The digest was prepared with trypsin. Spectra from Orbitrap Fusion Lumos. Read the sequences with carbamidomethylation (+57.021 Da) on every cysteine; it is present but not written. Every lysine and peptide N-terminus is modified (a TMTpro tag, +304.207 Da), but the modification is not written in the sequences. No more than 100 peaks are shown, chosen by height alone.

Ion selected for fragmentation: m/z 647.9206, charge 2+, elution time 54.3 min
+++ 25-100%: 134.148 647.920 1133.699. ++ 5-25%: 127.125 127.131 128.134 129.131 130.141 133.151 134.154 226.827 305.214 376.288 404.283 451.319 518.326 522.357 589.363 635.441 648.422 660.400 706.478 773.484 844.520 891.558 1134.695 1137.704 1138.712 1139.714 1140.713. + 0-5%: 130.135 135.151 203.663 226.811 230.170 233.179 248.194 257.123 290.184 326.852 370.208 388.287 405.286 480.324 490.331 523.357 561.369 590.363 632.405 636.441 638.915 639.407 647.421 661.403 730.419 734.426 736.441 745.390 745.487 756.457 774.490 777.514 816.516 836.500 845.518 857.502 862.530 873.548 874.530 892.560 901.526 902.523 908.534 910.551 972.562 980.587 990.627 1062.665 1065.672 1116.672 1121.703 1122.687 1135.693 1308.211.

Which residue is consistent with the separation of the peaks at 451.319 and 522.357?
Between the peaks lies a gap of 71.038, matching alanine (A), for which the residue mass is 71.037.

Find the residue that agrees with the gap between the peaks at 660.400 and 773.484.
With a residue mass of 113.084, leucine or isoleucine (L/I) matches the gap of 113.084.

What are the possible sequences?
1. VNAALAK [99%]

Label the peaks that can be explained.
127.125 = reporter | 127.131 = reporter | 128.134 = reporter | 129.131 = reporter | 130.135 = reporter | 130.141 = reporter | 133.151 = reporter | 134.148 = reporter | 134.154 = reporter | 135.151 = reporter | 257.123 = int. NAA | 305.214 = whole tag | 370.208 = int. NAAL | 376.288 = a1 | 404.283 = b1 | 405.286 = b1 13C | 451.319 = y1 | 490.331 = a2 | 518.326 = b2 | 522.357 = y2 | 523.357 = y2 13C | 561.369 = a3 | 589.363 = b3 | 590.363 = b3 13C | 632.405 = a4 | 635.441 = y3 | 636.441 = y3 13C | 638.915 = parent-H2O^2 | 639.407 = parent-NH3^2 | 647.920 = parent^2 | 648.422 = parent^2 13C | 660.400 = b4 | 661.403 = b4 13C | 706.478 = y4 | 745.487 = a5 | 756.457 = b5-NH3 | 773.484 = b5 | 774.490 = b5 13C | 777.514 = y5 | 844.520 = b6 | 845.518 = b6 13C | 874.530 = y6-NH3 | 891.558 = y6 | 892.560 = y6 13C

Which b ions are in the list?
b1, b2, b3, b4, b5 and b6.

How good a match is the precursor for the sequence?
With a calculated m/z of 647.9206, the error comes to +0.1 ppm.

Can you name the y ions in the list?
y1, y2, y3, y4, y5 and y6.